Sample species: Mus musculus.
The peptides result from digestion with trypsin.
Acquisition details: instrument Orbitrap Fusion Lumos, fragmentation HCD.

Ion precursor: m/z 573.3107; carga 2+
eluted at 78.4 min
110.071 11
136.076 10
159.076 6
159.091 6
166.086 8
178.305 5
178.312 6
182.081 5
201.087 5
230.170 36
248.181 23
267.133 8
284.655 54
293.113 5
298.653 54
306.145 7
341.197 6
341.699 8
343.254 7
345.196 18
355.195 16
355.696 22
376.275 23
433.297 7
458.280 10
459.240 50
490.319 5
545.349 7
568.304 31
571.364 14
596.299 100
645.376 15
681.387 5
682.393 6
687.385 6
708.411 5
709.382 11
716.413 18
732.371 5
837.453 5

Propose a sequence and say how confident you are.
1. (tmt)-DNHLLGTF | 99%

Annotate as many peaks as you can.
110.071 -> imm(H), 159.076 -> GT internal, 166.086 -> y1+, 230.170 -> intact tag, 267.133 -> y2+, 306.145 -> y3-H2O+, 345.196 -> b1+, 355.195 -> b4++, 459.240 -> b2+, 568.304 -> a3+, 596.299 -> b3+, 681.387 -> a4+, 687.385 -> y6+, 709.382 -> b4+

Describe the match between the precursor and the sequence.
The m/z calculates to 573.3113, so the error is -1.0 ppm.